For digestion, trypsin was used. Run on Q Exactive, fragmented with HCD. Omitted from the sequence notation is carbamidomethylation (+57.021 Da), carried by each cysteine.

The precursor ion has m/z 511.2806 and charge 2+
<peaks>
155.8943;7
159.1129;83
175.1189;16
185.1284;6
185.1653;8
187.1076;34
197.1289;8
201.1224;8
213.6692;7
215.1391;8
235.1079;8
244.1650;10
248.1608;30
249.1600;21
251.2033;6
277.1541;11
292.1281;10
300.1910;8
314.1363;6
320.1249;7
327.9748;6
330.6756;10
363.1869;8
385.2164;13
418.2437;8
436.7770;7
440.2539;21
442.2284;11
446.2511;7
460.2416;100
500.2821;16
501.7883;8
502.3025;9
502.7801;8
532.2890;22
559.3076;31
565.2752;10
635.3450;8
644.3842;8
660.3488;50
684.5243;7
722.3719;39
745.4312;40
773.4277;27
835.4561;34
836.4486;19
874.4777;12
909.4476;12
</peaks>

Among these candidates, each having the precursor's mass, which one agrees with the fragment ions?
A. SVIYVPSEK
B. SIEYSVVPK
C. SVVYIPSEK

A; SVIYVPSEK. Matches among the b and y ions: 7 for A, 2 for B and 4 for C.

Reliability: 0.99
Peak annotations:
- y3, 363.1869
- y4, 460.2416
- y5, 559.3076
- y6, 722.3719
- y7, 835.4561
- b2, 187.1076
- b3, 300.1910
- y4-H2O, 442.2284
- a2, 159.1129
- internal VP, 197.1289
- internal IY-CO, 249.1600
- internal IY, 277.1541
- internal PSE, 314.1363